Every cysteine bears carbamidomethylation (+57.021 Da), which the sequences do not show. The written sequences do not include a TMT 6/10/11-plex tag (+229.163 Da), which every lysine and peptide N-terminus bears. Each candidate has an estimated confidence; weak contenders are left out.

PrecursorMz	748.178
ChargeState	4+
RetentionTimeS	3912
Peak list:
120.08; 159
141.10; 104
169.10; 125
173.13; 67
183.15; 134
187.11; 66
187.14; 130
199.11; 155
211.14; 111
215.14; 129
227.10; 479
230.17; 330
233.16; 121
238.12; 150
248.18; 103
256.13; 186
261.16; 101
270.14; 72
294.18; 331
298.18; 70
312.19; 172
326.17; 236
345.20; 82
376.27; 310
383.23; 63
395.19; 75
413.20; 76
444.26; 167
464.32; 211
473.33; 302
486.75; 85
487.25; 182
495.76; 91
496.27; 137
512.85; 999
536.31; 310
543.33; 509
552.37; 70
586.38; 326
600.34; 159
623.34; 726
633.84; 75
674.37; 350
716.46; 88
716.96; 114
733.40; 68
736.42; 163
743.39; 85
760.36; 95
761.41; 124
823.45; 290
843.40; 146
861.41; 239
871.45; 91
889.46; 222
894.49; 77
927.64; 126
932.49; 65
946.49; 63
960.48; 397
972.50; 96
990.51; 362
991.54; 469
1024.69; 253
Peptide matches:
  PCICTVPEVSSVFIFPPKPK [99%]
Formula: C131[13C]12H228N27[15N]3O34S2; Monoisotopic mass: 2988.6789 Da; Bonds covered: 11 of 19; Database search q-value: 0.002; Residues the ladder does not order: P1-C2, P7-V12, F13-I14, P17-K18
Fragment ions:
ion	m/z
y(5)²⁺	512.85
b(6)	960.48
intact tag	230.17
y(6)²⁺	586.38
y(1)	376.27
y(2)	473.33
y(5)	1024.69
b(5)	861.41
int(VPE)	326.17
y(4)²⁺	464.32
b(2)	487.25
imm(F)	120.08
b(3)	600.34
b(5)-H2O	843.40
y(4)	927.64
y(8)²⁺ isotope	716.96
b(4)	760.36
y(8)²⁺	716.46
int(PEVS)	413.20
int(TVP)	298.18
int(PPK)	552.37
a(6)	932.49

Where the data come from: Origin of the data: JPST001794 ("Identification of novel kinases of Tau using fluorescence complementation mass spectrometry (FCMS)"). The sample is from Homo sapiens. Recombinant Tau incubated with candidate kinase for in vitro phosphorylation, proteolytic digestion, LC-MS/MS phosphopeptide analysis. The sample: treatment: in vitro phosphorylation by ZAP70. The proteins had been digested by trypsin.